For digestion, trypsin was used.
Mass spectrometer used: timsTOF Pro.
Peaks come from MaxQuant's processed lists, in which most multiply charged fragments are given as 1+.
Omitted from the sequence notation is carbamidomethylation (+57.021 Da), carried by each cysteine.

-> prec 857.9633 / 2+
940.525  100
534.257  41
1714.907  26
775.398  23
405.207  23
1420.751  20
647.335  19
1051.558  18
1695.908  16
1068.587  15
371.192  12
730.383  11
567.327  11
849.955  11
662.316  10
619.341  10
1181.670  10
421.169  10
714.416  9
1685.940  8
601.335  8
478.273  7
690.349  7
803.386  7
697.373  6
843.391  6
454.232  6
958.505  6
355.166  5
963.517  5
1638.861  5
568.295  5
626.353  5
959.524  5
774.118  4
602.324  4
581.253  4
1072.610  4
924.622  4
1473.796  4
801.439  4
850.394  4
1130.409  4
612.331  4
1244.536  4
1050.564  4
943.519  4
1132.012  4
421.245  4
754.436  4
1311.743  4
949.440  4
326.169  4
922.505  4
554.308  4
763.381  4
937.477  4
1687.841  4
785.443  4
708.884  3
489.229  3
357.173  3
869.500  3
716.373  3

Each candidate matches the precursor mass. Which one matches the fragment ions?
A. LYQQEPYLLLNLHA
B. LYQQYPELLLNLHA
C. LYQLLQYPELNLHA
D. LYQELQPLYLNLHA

The peptide is LYQELQPLYLNLHA (D). Totals of matched b and y ions: 4 for A, 3 for B, 4 for C and 10 for D.

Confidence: 99%
Interpreted peaks:
ion	m/z
internal QEL	371.19
b3	405.21
internal YQE	421.17
y4	454.23
b4	534.26
y5	567.33
internal PLYLN	601.34
a5	619.34
b5	647.34
internal PLYLNL	714.42
y6	730.38
b6	775.40
y8	940.53
y9-NH3	1051.56
y9	1068.59
y10	1181.67
y12-H2O	1420.75
precursor	1714.91